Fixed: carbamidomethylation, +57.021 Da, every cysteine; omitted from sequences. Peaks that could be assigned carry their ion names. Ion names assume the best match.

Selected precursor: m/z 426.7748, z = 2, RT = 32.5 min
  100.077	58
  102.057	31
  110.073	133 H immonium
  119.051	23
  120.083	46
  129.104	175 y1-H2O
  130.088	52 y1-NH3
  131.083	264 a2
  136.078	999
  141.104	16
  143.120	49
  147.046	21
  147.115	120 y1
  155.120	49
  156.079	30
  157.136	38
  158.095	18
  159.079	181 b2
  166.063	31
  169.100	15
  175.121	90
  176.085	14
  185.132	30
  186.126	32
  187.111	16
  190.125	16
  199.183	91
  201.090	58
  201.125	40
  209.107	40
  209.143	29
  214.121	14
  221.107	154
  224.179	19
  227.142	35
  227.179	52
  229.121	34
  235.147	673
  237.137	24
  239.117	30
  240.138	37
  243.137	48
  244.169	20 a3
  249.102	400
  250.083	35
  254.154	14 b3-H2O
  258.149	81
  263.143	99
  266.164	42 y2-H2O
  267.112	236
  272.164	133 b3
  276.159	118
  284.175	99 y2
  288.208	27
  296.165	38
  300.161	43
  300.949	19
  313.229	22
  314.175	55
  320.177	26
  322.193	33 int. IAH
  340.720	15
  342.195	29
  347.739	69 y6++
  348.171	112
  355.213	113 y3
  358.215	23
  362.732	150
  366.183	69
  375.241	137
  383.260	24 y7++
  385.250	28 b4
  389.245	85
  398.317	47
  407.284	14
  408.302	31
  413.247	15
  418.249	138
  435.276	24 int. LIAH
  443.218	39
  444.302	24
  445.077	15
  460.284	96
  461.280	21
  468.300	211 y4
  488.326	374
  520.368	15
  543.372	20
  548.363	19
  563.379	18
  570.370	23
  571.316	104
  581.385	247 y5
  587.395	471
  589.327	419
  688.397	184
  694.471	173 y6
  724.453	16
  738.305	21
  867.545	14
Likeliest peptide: SALLIAHK
Estimated probability: 99%
Modifications: none | Elemental formula: C39H69N11O10 | Intensity explained: 24% | Cleavages seen: 7 of 7 | From protein: Glycerol dehydrogenase (RAK27_13715, A0AAW9K559) | Species: Carnobacterium maltaromaticum
Likely also present: EHVLSLR/2 at m/z 427.25, with y1 175.121, b2 267.112, y2 288.208, b3 366.183, y3 375.241, y4 488.326, y5 587.395, y6 724.453

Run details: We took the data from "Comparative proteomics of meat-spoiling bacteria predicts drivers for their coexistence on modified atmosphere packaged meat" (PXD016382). Sample details: material: bacterial cells; medium: meat simulation medium; time: exponential growth phase. Peptides were produced with trypsin as the protease. Tandem mass spectra were obtained on Q Exactive HF-X by means of HCD fragmentation.